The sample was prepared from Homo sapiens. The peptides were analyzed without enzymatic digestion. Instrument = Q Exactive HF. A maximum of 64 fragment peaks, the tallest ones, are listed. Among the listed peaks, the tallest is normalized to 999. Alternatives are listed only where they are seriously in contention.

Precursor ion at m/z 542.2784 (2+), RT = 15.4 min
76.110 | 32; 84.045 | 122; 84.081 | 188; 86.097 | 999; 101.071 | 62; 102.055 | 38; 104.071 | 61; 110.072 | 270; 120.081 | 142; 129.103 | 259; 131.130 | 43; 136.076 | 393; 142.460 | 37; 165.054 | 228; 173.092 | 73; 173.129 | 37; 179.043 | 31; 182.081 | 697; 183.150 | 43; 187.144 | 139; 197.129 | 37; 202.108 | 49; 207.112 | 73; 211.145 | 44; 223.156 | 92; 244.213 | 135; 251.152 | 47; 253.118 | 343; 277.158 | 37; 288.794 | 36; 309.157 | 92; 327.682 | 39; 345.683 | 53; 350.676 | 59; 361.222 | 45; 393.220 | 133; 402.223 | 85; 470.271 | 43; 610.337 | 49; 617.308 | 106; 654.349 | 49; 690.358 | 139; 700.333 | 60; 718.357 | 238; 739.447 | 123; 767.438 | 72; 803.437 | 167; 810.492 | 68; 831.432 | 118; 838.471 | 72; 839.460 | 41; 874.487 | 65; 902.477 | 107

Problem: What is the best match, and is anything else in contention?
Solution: AERLM[Oxidation]TIAY
Estimated confidence: near certain, 99%
Alternative assignments: none

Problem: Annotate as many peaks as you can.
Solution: immonium E-H2O 84.045 | immonium L/I 86.097 | immonium E 102.055 | immonium Y 136.076 | a2 173.092 | y1 182.081 | y2 253.118 | b5(2+) 309.157 | b6-H2O(2+) 350.676 | b4 470.271 | b5 617.308 | a6 690.358 | b6 718.357 | b7-CH4SO 767.438 | b7 831.432 | b8 902.477

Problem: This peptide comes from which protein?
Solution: Voltage-gated potassium channel subunit beta-1 (KCNAB1, Q14722), residues 121 to 129.

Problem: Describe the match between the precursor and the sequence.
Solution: Calculated m/z 542.2788 implies an error of -0.7 ppm.

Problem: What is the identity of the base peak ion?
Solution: It is immonium L/I at m/z 86.097: the immonium ion of leucine or isoleucine.